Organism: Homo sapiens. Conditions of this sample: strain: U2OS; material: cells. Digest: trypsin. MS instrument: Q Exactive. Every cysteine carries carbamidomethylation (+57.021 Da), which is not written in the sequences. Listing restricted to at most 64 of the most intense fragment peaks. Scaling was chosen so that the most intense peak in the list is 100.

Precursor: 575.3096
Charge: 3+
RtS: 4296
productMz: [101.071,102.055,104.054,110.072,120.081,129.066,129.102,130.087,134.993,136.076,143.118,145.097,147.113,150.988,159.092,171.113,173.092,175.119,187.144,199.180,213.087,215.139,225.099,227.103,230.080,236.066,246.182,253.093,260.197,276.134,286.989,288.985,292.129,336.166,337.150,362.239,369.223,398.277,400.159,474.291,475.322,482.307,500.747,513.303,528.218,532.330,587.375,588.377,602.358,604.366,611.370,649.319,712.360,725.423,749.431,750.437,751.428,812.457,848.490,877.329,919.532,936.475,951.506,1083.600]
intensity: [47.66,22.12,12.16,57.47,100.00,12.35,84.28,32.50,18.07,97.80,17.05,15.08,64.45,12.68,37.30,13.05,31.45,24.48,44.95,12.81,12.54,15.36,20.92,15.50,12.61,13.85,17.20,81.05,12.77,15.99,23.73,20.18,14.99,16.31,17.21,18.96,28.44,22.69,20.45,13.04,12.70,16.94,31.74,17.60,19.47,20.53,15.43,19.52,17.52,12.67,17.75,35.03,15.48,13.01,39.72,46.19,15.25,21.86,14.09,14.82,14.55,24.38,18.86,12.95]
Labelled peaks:
101.071,Q immonium
110.072,H immonium
120.081,F immonium
129.102,y1-H2O
130.087,y1-NH3
147.113,y1
225.099,a2
253.093,b2
260.197,y2
400.159,b3
528.218,b4
588.377,y5
725.423,y6
812.457,y7
1083.600,y10
Top hit: DHFQLGTLSHTLNIK (99%)
Modified residues: none | Elemental formula: C77H122N22O23 | Precursor mass error: +1.0 ppm | Protein: AP-3 complex subunit beta-1 (AP3B1, O00203) | Observed mass: 1722.907 Da | Order taken from the database: D1-H2, G6-L8, T11-N13